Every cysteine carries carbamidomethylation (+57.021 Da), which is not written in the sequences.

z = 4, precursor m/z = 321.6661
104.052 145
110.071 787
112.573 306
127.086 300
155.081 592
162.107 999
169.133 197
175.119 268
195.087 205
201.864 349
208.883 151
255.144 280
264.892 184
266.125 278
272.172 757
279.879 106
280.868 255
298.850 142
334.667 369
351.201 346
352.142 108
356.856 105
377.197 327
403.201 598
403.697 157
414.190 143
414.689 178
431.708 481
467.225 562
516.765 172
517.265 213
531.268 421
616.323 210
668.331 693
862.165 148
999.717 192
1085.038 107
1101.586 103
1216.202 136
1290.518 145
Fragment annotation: y1 175.12, y2 272.17, y4 531.27, y5 668.33, y5 2+ 334.67, y6 2+ 403.20, y7 2+ 431.71, y8 2+ 467.23, y9 2+ 516.77, b2 155.08, b4 351.20, b7 616.32, b8 2+ 377.20, y2-NH3 255.14, a2 127.09, int. GH 195.09, int. HQ 266.13, imm(M) 104.05, imm(H) 110.07, y9 2+ isotope 517.27
Ranked matches:
1. PGPVAGHHQMPR (99%)
Chemical formula: C55H86N20O14S | Intensity explained: 66% | Species: Homo sapiens | Measured neutral mass: 1282.635 Da | Residues the ladder does not order: P1-G2, Q9-M10

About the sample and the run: In terms of species, the sample is from Homo sapiens. Digestion was done with trypsin. Fragment ions were generated by HCD.